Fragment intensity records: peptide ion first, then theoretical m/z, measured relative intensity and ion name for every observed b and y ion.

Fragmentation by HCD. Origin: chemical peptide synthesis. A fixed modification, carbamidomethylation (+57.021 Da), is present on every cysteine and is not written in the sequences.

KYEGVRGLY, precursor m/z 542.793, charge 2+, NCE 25
182.081 | 9% = y1
292.166 | 16% = b2
367.203 | 3% = b6²⁺
421.208 | 11% = b3
452.256 | 25% = b8²⁺
478.745 | 4% = y8²⁺
508.288 | 4% = y4
577.298 | 3% = b5
607.356 | 3% = y5
664.378 | 32% = y6
733.399 | 1% = b6
793.420 | 75% = y7
903.505 | 3% = b8
956.484 | 100% = y8

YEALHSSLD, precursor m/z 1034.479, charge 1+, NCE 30
247.129 | 8% = y2
293.113 | 27% = b2
364.150 | 63% = b3
477.234 | 13% = b4
558.252 | 100% = y5
614.293 | 68% = b5
671.336 | 10% = y6
701.325 | 52% = b6
742.373 | 16% = y7
788.357 | 24% = b7
901.441 | 21% = b8

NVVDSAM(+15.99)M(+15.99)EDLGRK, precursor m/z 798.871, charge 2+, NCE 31
147.113 | 7% = y1
214.119 | 100% = b2
303.214 | 5% = y2
313.187 | 38% = b3
360.235 | 18% = y3
428.214 | 14% = b4
473.319 | 32% = y4
515.246 | 4% = b5
585.268 | 23% = y10²⁺
586.283 | 6% = b6
588.346 | 13% = y5
642.782 | 27% = y11²⁺
692.316 | 68% = y12²⁺
717.389 | 7% = y6
725.819 | 4% = b13²⁺
741.850 | 14% = y13²⁺
864.424 | 12% = y7
1011.460 | 13% = y8
1082.497 | 12% = y9
1169.529 | 18% = y10
1284.556 | 46% = y11
1383.624 | 31% = y12

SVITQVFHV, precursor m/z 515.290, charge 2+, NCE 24
187.108 | 67% = b2
255.145 | 10% = y2
300.192 | 19% = b3
315.174 | 2% = y5²⁺
365.698 | 4% = y6²⁺
401.239 | 8% = b4
402.214 | 12% = y3
422.240 | 49% = y7²⁺
456.751 | 2% = b8²⁺
471.774 | 2% = y8²⁺
501.282 | 15% = y4
529.298 | 2% = b5
628.366 | 2% = b6
629.341 | 27% = y5
730.388 | 83% = y6
843.472 | 100% = y7

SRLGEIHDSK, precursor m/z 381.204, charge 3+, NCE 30
147.113 | 33% = y1
234.145 | 36% = y2
243.619 | 16% = y4²⁺
244.140 | 7% = b2
300.161 | 12% = y5²⁺
349.172 | 15% = y3
357.224 | 2% = b3
397.219 | 18% = b7²⁺
414.246 | 17% = b4
454.733 | 42% = b8²⁺
486.231 | 25% = y4
498.249 | 11% = b9²⁺
543.289 | 100% = b5
599.315 | 2% = y5
656.373 | 43% = b6

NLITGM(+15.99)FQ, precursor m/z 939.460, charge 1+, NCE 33
147.076 | 12% = y1
228.134 | 45% = b2
294.145 | 100% = y2
341.218 | 35% = b3
441.180 | 20% = y3
442.266 | 17% = b4
498.202 | 15% = y4
499.287 | 15% = b5
599.249 | 24% = y5
646.323 | 12% = b6
712.333 | 15% = y6

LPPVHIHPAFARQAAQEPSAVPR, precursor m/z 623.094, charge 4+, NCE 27
211.144 | 13% = b2
313.685 | 10% = y6²⁺
529.309 | 3% = y5
565.969 | 5% = y16³⁺
622.004 | 3% = b17³⁺
626.362 | 14% = y6
695.036 | 6% = y19³⁺
728.059 | 1% = y20³⁺
755.405 | 4% = y7
760.410 | 100% = y21³⁺
764.405 | 5% = y14²⁺
792.761 | 16% = y22³⁺
794.467 | 3% = b7
848.450 | 15% = y16²⁺
916.979 | 10% = y17²⁺
932.502 | 4% = b17²⁺
973.521 | 4% = y18²⁺

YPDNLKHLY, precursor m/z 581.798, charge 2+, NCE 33
182.081 | 13% = y1
261.123 | 8% = b2
295.165 | 21% = y2
376.150 | 5% = b3
394.227 | 3% = y6²⁺
432.224 | 31% = y3
434.719 | 6% = b7²⁺
451.740 | 5% = y7²⁺
490.193 | 4% = b4
491.261 | 24% = b8²⁺
500.267 | 100% = y8²⁺
560.319 | 12% = y4
603.277 | 5% = b5
673.403 | 5% = y5
731.372 | 6% = b6
787.446 | 12% = y6
868.431 | 4% = b7
902.473 | 26% = y7
981.515 | 3% = b8
999.526 | 19% = y8

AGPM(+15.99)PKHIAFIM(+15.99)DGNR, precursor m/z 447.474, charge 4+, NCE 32
129.066 | 13% = b2
175.119 | 15% = y1
226.119 | 7% = b3
289.162 | 12% = y2
304.626 | 4% = y5²⁺
346.183 | 80% = y3
368.184 | 5% = b7²⁺
373.154 | 13% = b4
424.726 | 26% = b8²⁺
460.245 | 62% = b9²⁺
461.210 | 100% = y4
533.779 | 56% = b10²⁺
553.610 | 1% = y14³⁺
590.321 | 12% = b11²⁺
595.293 | 1% = y10²⁺
598.302 | 2% = b6
608.246 | 24% = y5
659.340 | 1% = y11²⁺
707.867 | 2% = y12²⁺
721.330 | 2% = y6
735.361 | 9% = b7
781.384 | 1% = y13²⁺
848.445 | 5% = b8
868.398 | 3% = y7
919.482 | 8% = b9
939.435 | 3% = y8
1066.550 | 6% = b10

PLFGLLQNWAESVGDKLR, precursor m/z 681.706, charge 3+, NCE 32
175.119 | 21% = y1
208.653 | 3% = y3²⁺
211.144 | 100% = b2
288.203 | 10% = y2
294.677 | 6% = y5²⁺
344.211 | 6% = y6²⁺
358.213 | 16% = b3
387.727 | 14% = y7²⁺
415.234 | 20% = b4
416.298 | 44% = y3
452.248 | 8% = y8²⁺
487.767 | 8% = y9²⁺
528.318 | 33% = b5
531.325 | 10% = y4
580.807 | 6% = y10²⁺
588.346 | 65% = y5
637.828 | 10% = y11²⁺
641.402 | 17% = b6
687.415 | 19% = y6
701.857 | 12% = y12²⁺
758.399 | 20% = y13²⁺
769.461 | 11% = b7
774.447 | 48% = y7
814.941 | 6% = y14²⁺
843.452 | 23% = y15²⁺
883.504 | 18% = b8
903.489 | 48% = y8
916.986 | 39% = y16²⁺
973.528 | 8% = y17²⁺
974.527 | 57% = y9
1069.583 | 3% = b9
1140.620 | 1% = b10
1160.606 | 15% = y10
1274.649 | 19% = y11
1402.707 | 8% = y12
1515.791 | 2% = y13